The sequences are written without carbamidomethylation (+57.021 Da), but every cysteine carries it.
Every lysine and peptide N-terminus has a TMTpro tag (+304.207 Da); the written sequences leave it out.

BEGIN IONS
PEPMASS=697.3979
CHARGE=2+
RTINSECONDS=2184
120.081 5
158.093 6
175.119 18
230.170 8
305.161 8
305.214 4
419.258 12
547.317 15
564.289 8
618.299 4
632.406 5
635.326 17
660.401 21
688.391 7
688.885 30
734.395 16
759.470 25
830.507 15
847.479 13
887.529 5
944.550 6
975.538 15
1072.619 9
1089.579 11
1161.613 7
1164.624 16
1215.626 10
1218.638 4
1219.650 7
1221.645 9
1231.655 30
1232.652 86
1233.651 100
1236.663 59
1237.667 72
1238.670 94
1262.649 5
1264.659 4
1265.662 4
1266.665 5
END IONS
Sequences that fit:
1. NQLVAGGQFR [near certain]
Monoisotopic mass: 1392.7798 Da; Explained intensity: 32%; Protein: Synaptophysin (Syp, Q62277); Residues: 11-20; Termini: one end was not made by the enzyme
Peak assignments: immonium F (120.081); y1-NH3 (158.093); y1 (175.119); y2-NH3 (305.161); whole tag (305.214); b1 (419.258); b2 (547.317); y5 (564.289); y6-NH3 (618.299); a3 (632.406); y6 (635.326); b3 (660.401); precursor-H2O^2+ (688.391); precursor-NH3^2+ (688.885); y7 (734.395); b4 (759.470); b5 (830.507); y8 (847.479); b6 (887.529); b7 (944.550); y9 (975.538)

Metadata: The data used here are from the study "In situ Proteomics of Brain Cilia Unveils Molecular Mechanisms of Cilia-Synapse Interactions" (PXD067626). The specimen is from Mus musculus. Conditions of this sample: extract: streptavidin-enriched biotinylated proteins; fraction: fraction 8. The enzyme used for digestion was trypsin. The experiment used HCD for fragmentation.